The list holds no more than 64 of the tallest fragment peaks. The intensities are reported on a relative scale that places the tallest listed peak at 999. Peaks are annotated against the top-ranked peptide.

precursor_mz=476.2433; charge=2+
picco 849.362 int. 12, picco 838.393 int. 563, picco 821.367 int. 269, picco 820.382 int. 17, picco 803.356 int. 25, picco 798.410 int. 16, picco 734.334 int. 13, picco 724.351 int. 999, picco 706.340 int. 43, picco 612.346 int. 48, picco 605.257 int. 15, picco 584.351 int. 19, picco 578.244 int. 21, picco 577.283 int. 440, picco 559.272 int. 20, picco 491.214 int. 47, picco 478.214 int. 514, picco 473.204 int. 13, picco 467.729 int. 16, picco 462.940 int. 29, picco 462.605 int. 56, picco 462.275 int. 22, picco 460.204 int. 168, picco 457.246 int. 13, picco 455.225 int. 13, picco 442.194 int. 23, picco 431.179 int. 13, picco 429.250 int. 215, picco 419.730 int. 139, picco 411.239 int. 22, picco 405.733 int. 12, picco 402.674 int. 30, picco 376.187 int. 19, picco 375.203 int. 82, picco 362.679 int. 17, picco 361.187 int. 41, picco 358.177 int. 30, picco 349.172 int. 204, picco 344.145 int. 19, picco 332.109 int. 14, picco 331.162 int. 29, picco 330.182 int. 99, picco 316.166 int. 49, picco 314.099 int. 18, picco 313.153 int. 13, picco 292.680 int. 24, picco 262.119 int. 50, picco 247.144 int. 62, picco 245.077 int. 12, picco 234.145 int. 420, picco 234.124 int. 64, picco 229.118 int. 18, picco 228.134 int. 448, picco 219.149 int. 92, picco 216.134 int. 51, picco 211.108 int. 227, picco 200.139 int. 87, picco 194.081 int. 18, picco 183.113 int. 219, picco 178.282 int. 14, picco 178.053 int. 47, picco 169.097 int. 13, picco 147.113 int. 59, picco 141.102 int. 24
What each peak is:
mz,ion
147.113,y1 +K
234.145,y2 +S
349.172,y3 +D
478.214,y4 +E
577.283,y5 +V
724.351,y6 +F
362.679,y6 2+
838.393,y7 +N
228.134,b2 +LN
375.203,b3 +F
216.134,y2-H2O
331.162,y3-H2O
460.204,y4-H2O
559.272,y5-H2O
706.340,y6-H2O
820.382,y7-H2O
821.367,y7-NH3
211.108,b2-NH3
358.177,b3-NH3
457.246,b4-NH3
200.139,a2
467.729,precursor-NH3 2+
219.149,int. FV-CO
229.118,int. VE
234.124,int. NF-CO
245.077,int. ED
247.144,int. FV
262.119,int. NF
314.099,int. EDS-H2O
332.109,int. EDS
344.145,int. VED
361.187,int. NFV
376.187,int. FVE
431.179,int. VEDS
491.214,int. FVED
Shortlist: {"LNFVEDSK": "99%"}
PTMs: none; Molecular formula: C42H66N10O15; Monoisotopic mass: 950.4709 Da; Backbone bonds with an ion: 7 of 7; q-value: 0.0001; Stretches of unproven order: none

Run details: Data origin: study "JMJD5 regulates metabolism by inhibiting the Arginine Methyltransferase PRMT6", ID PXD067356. The study covers Homo sapiens and Mus musculus. The sample: genotype: JMJD5 wild type. Cleavage enzyme: trypsin. MS2 spectra: HCD, acquired on Orbitrap Fusion Lumos.